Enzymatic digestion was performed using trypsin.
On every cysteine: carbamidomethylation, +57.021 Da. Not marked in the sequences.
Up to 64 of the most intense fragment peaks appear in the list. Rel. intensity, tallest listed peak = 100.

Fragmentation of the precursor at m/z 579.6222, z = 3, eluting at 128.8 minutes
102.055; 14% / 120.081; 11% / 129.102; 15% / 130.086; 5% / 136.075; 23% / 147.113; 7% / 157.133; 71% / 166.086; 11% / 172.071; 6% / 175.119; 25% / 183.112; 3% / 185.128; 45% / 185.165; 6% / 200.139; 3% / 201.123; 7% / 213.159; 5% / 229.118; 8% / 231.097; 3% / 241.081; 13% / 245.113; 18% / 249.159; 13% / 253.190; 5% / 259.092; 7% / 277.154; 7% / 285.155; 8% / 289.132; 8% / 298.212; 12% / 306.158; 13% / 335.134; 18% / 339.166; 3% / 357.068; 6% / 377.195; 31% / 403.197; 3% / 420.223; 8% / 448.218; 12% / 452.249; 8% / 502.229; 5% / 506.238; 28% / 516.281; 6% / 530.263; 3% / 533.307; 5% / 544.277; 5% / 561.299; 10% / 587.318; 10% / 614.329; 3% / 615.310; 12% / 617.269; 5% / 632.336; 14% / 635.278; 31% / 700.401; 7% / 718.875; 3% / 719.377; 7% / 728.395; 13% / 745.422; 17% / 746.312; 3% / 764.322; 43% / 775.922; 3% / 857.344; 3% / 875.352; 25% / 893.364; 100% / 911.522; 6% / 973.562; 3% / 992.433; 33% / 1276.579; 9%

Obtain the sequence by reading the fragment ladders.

Precursor m/z 579.6222, charge 3+, neutral mass 1735.845 Da.

For the y series, read from the C-terminus and start from water plus a proton (19.018):
y1 175.119: +156.101 = R
y2 306.158: +131.039 = M
y3 377.195: +71.037 = A
y4 506.238: +129.043 = E
y5 635.278: +129.040 = E
y6 764.322: +129.044 = E
y7 893.364: +129.042 = E
y8 992.433: +99.069 = V
y? 1276.579: +284.146 = a gap that may be F + H, or Q + R (this step gives no order)
Intact peptide (MH+) less the final y ion: 460.27 = residues left unassigned

In the b series, reading runs from the N-terminus and begins at a proton (1.007):
b2 185.128: +184.121 = a gap that may be A + L/I (this step gives no order)
b3 298.212: +113.084 = L/I
b? 632.336: +334.124 = residues left unassigned
b? 745.422: +113.086 = L/I

From b 298.212, y 1276.579 and the neutral mass: 163.07 = Y
From b 632.336, y 1276.579 and the neutral mass: 171.06 = a gap that may be G + N (this step gives no order)

Together the steps give <184.121>LY<171.06>LVEEEEAMR, with each open stretch written as its mass. Read L as L or I.

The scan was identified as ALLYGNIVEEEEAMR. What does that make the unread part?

AL weighs 184.121, for the gap of 184.121.
GN weighs 171.064, for the gap of 171.06.
The peptide's calculated mass is 1735.845 Da.

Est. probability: 99%
Assigned peaks: 102.055 (imm. E), 136.075 (imm. Y), 157.133 (a2+), 172.071 (int. GN), 175.119 (y1+), 185.128 (b2+), 185.165 (int. IV-CO), 201.123 (int. VE-CO), 213.159 (int. IV), 229.118 (int. VE), 231.097 (int. EE-CO), 241.081 (int. EE-H2O), 249.159 (int. LY-CO), 259.092 (int. EE), 277.154 (int. LY), 285.155 (int. GNI), 289.132 (y2-NH3+), 298.212 (b3+), 306.158 (y2+), 335.134 (int. YGN), 377.195 (y3+), 448.218 (int. LYGN), 506.238 (y4+), 614.329 (b6-H2O+), 615.310 (b6-NH3+), 617.269 (y5-H2O+), 632.336 (b6+), 635.278 (y5+), 728.395 (b7-NH3+), 745.422 (b7+), 746.312 (y6-H2O+), 764.322 (y6+), 875.352 (y7-H2O+), 893.364 (y7+), 992.433 (y8+), 1276.579 (y11+)